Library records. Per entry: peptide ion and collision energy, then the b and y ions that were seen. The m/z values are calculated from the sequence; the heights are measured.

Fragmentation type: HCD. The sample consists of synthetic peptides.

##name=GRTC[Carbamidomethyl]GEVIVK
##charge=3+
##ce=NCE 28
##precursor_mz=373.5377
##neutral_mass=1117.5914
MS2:
(147.11, 94%) (y1+)
(180.14, 4%) (y3++)
(214.13, 18%) (b2+)
(229.67, 6%) (y4++)
(246.18, 87%) (y2+)
(266.62, 8%) (b5++)
(315.18, 21%) (b3+)
(331.14, 6%) (b6++)
(359.27, 63%) (y3+)
(380.67, 4%) (b7++)
(458.33, 65%) (y4+)
(475.21, 32%) (b4+)
(486.75, 3%) (b9++)
(532.23, 70%) (b5+)
(587.38, 15%) (y5+)
(644.40, 19%) (y6+)
(661.27, 100%) (b6+)
(760.34, 24%) (b7+)
(873.42, 6%) (b8+)

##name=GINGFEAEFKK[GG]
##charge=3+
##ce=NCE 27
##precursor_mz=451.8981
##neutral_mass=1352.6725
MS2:
(171.11, 44%) (b2+)
(261.16, 20%) (y1+)
(285.16, 5%) (b3+)
(389.25, 24%) (y2+)
(489.25, 2%) (b5+)
(506.76, 13%) (y7++)
(535.27, 19%) (y8++)
(536.32, 52%) (y3+)
(592.29, 6%) (y9++)
(665.36, 50%) (y4+)
(736.40, 100%) (y5+)
(865.44, 75%) (y6+)
(1012.51, 13%) (y7+)
(1069.53, 8%) (y8+)

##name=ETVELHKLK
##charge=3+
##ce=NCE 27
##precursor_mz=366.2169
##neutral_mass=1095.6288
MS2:
(147.11, 17%) (y1+)
(231.10, 3%) (b2+)
(260.20, 10%) (y2+)
(263.18, 19%) (y4++)
(319.72, 39%) (y5++)
(330.17, 3%) (b3+)
(384.24, 73%) (y6++)
(388.29, 18%) (y3+)
(433.78, 100%) (y7++)
(484.30, 14%) (y8++)
(525.35, 36%) (y4+)
(638.43, 31%) (y5+)
(767.48, 25%) (y6+)

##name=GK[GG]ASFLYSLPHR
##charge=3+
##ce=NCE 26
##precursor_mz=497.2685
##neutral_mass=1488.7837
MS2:
(175.12, 7%) (y1+)
(205.12, 14%) (y3++)
(261.66, 5%) (y4++)
(300.17, 7%) (b2+)
(305.18, 5%) (y5++)
(312.18, 3%) (y2+)
(359.70, 3%) (b6++)
(371.20, 4%) (b3+)
(386.71, 15%) (y6++)
(409.23, 100%) (y3+)
(441.23, 3%) (b7++)
(443.25, 4%) (y7++)
(458.24, 3%) (b4+)
(484.75, 4%) (b8++)
(516.78, 3%) (y8++)
(522.31, 16%) (y4+)
(560.30, 7%) (y9++)
(595.82, 18%) (y10++)
(605.30, 23%) (b5+)
(609.35, 60%) (y5+)
(718.39, 42%) (b6+)
(772.41, 38%) (y6+)
(881.45, 8%) (b7+)
(885.49, 5%) (y7+)
(968.48, 16%) (b8+)
(1081.57, 3%) (b9+)

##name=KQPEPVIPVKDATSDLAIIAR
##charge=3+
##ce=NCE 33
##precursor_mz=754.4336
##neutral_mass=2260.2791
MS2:
(175.12, 47%) (y1+)
(246.16, 12%) (y2+)
(257.16, 53%) (b2+)
(340.19, 5%) (b6++)
(359.24, 15%) (y3+)
(472.32, 15%) (y4+)
(483.26, 15%) (b4+)
(543.36, 23%) (y5+)
(580.31, 5%) (b5+)
(616.36, 5%) (b11++)
(637.36, 45%) (y12++)
(656.45, 43%) (y6+)
(679.38, 23%) (b6+)
(686.89, 5%) (y13++)
(735.42, 100%) (y14++)
(771.47, 20%) (y7+)
(791.96, 23%) (y15++)
(792.46, 58%) (b7+)
(858.50, 38%) (y8+)
(890.02, 75%) (y17++)
(954.54, 8%) (y18++)
(959.55, 43%) (y9+)
(988.58, 8%) (b9+)
(1003.07, 75%) (y19++)
(1030.59, 40%) (y10+)
(1145.62, 53%) (y11+)
(1273.71, 20%) (y12+)
(1372.78, 3%) (y13+)
(1469.83, 55%) (y14+)

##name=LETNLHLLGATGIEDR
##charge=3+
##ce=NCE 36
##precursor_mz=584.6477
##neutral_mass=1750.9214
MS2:
(175.12, 37%) (y1+)
(243.13, 31%) (b2+)
(290.15, 23%) (y2+)
(354.69, 2%) (b6++)
(419.19, 19%) (y3+)
(458.22, 2%) (b4+)
(466.25, 28%) (y9++)
(532.27, 12%) (y4+)
(571.31, 2%) (b5+)
(589.29, 47%) (y5+)
(591.32, 17%) (y11++)
(647.86, 3%) (y12++)
(690.34, 42%) (y6+)
(708.37, 19%) (b6+)
(755.40, 12%) (y14++)
(761.38, 15%) (y7+)
(818.40, 100%) (y8+)
(819.93, 3%) (y15++)
(821.45, 15%) (b7+)
(931.48, 97%) (y9+)
(991.56, 2%) (b9+)
(1044.57, 65%) (y10+)
(1181.63, 25%) (y11+)